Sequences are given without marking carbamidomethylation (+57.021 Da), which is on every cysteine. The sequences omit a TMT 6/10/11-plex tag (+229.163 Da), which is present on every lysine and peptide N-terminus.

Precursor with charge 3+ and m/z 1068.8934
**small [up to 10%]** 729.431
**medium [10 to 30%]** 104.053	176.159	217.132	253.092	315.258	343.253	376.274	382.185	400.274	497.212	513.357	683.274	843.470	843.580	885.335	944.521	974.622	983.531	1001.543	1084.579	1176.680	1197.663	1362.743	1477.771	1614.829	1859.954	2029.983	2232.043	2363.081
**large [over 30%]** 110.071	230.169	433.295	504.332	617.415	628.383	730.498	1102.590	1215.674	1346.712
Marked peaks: 376.27 [y1]; 433.30 [y2]; 504.33 [y3]; 617.42 [y4]; 730.50 [y5]; 843.58 [y6]; 974.62 [y7]; 1176.68 [y9]; 1362.74 [y11]; 1477.77 [y12]; 1614.83 [y13]; 343.25 [b1]; 400.27 [b2]; 513.36 [b3]; 628.38 [b4]; 729.43 [b5]; 843.47 [b6]; 944.52 [b7]; 1001.54 [b8]; 1102.59 [b9]; 1215.67 [b10]; 1346.71 [b11]; 983.53 [b8-H2O]; 1084.58 [b9-H2O]; 1197.66 [b10-H2O]; 315.26 [a1]; 253.09 [int HD]; 382.19 [int PFH]; 497.21 [int PFHD]; 683.27 [int PFHDAD]; 104.05 [imm M]; 110.07 [imm H]; 230.17 [tag ion]
Potential peptides:
* IGLDTNTGTLMPFHDADSDMLLIAGK [confident]
Modifications: only the fixed ones | Chemical formula: C135[13C]8H232N32[15N]2O44S2 | Monoisotopic mass: 3203.6612 Da | Error: -0.9 ppm | Intensity explained: 90% | Bond coverage: 22 of 25 | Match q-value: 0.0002 | Source protein: Coronin (NEMVEDRAFT_v1g157985, A7RFP3) | Residues: 256-281 | Organism: Nematostella vectensis | Observed mass: 3203.658 Da

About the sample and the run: The analysed material came from Nematostella vectensis. Experimental condition: material: decellularized mesoglea (extracellular matrix). The peptides result from digestion with trypsin. The instrument was Q Exactive.